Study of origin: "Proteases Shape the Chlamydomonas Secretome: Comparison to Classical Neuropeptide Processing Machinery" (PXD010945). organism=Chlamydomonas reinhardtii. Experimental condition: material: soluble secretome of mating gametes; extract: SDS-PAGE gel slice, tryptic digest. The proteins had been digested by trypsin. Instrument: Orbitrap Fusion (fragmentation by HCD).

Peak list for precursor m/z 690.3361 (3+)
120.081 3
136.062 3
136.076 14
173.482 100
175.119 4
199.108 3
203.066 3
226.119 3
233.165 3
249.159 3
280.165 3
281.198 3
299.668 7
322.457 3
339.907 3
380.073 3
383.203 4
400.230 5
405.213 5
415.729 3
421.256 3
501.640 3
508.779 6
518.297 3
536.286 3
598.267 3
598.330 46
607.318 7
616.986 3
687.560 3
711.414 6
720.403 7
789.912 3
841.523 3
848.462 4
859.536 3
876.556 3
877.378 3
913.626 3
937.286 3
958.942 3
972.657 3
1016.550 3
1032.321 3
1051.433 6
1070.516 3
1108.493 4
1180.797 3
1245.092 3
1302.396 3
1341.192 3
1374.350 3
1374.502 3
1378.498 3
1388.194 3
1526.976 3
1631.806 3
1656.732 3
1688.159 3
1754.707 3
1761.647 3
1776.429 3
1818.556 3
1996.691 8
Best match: IYQLM(+15.99)DNVDSYIPTPQR (0.90)
Modifications: oxidation on M5 | Molecular formula: C91H141N23O30S | Theoretical neutral mass: 2067.9935 Da | Mass error: -3.4 ppm | Share of listed intensity explained: 28% | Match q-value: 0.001
Labelled peaks:
598.33 y5
136.08 immonium Y
299.67 y5++
711.41 y6
400.23 y3
405.21 b3
175.12 y1
383.20 y3-NH3
1108.49 b9
518.30 b4
249.16 a2
877.38 b7-NH3